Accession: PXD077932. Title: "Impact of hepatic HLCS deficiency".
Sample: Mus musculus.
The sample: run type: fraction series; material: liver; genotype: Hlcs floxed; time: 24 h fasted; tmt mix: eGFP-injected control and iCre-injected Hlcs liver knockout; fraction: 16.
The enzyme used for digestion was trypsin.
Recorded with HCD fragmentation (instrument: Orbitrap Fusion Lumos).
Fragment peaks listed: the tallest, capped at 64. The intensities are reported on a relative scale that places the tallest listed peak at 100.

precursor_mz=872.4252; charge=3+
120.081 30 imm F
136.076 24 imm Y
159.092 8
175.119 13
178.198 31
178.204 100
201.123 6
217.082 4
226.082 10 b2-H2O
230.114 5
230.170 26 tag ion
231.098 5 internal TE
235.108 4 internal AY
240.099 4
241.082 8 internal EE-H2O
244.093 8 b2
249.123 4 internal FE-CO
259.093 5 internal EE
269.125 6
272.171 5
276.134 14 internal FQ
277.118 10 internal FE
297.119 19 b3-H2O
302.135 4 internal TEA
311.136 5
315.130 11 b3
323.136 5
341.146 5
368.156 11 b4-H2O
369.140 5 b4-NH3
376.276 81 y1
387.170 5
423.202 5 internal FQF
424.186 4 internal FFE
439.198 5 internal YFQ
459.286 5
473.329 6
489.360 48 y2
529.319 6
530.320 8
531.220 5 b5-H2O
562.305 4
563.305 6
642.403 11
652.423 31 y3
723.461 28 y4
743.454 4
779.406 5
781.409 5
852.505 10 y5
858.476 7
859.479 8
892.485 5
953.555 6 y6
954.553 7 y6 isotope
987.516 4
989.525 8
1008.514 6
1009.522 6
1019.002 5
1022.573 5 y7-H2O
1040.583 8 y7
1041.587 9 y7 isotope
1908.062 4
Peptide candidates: {"ENAAYFQFFEEAQSTEAYLK(+229.16)": "high"}
Modified residues: a TMT 6/10/11-plex tag on K20; Formula: C118[13C]4H172N25[15N]O38; Share of listed intensity explained: 59%; Species: Mus musculus; Neutral mass: 2614.254 Da; Residues whose order the peaks leave open: E1-N2, A4-Q13